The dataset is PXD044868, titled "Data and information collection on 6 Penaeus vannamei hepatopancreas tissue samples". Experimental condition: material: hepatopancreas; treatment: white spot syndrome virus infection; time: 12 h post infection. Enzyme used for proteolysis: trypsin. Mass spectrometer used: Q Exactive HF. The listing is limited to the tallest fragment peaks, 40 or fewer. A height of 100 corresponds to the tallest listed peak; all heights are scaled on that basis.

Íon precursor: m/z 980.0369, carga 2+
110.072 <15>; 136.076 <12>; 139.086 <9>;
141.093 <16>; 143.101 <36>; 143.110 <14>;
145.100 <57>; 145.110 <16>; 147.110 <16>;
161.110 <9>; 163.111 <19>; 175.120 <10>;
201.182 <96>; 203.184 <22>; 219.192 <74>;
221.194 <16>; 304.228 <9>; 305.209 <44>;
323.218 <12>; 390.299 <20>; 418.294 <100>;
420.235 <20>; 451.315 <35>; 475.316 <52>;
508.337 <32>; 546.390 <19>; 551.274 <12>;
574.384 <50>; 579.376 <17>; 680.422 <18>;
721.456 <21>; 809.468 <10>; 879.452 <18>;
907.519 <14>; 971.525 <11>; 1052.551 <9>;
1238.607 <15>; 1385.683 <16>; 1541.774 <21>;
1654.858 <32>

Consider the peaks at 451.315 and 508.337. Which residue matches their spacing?
The peaks are 57.022 apart, matching glycine (G) with residue mass 57.021.

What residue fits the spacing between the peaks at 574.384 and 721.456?
The peaks are 147.072 apart, matching phenylalanine (F) with residue mass 147.068.

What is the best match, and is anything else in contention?
(itraq8)-IGVFGENEETAGK(itraq8)
Estimated confidence: 99%
Also possible: none in contention

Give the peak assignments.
{"390.299": "a1", "418.294": "b1", "451.315": "y1", "475.316": "b2", "508.337": "y2", "546.390": "a3", "574.384": "b3", "579.376": "y3", "680.422": "y4", "721.456": "b4", "809.468": "y5", "907.519": "b6", "971.525": "p-17^2+", "1052.551": "y7", "1238.607": "y9", "1385.683": "y10", "1541.774": "y12"}

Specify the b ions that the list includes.
b1, b2, b3, b4 and b6.

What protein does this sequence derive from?
Calcium-transporting ATPase (U5HSJ7), residues 639 to 651 (not unique: other genes encoding it, 2).